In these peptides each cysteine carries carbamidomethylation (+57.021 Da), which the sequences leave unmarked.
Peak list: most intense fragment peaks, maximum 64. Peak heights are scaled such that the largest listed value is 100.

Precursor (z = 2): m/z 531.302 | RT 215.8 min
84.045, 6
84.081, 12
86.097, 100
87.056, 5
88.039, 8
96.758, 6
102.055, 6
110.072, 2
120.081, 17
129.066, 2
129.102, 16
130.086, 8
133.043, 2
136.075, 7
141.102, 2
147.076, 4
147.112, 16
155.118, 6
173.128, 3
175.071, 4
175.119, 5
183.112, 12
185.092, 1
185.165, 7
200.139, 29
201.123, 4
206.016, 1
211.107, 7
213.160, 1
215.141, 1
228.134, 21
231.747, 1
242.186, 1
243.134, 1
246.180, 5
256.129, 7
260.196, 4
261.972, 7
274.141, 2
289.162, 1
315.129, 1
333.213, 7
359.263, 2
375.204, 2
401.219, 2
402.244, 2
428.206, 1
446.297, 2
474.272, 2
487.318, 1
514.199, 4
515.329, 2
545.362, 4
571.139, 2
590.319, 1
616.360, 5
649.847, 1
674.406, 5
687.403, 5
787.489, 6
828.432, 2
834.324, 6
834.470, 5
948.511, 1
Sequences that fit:
- LNFAENLLK 99%
Modifications: none
Monoisotopic mass: 1060.5917 Da
Intensity explained: 64%
Backbone bonds with an ion: 7 of 8
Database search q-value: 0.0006
From protein: Acetoacetyl-CoA synthetase (TRIADDRAFT_26822, B3RZ05)
Residues: 93-101
Neutral mass: 1060.589 Da
Order not shown by the fragments: N6-L7
What each peak is:
- Imm-E-H2O, 84.045
- Imm-K-NH3, 84.081
- Imm-L/I, 86.097
- Imm-N, 87.056
- Imm-E, 102.055
- Imm-F, 120.081
- y1-H2O, 129.102
- y1-NH3, 130.086
- y1, 147.112
- a2, 200.139
- b2-NH3, 211.107
- b2, 228.134
- y2-H2O, 242.186
- y2, 260.196
- int(AEN), 315.129
- b3, 375.204
- y4, 487.318
- y5, 616.360
- y6, 687.403
- y7, 834.470
- y8, 948.511
Apparently also in the isolation window: SSVIDSILVK, charge 2, m/z 530.82; its peaks: b2 175.071, y2 246.180, b3 274.141, y3 359.263, y6 674.406, y7 787.489

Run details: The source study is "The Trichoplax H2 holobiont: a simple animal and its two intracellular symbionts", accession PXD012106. The analysed material came from Trichoplax sp. H2. Recorded for this sample: material: whole animals. Enzyme: trypsin. Instrument: Q Exactive; fragmentation: HCD.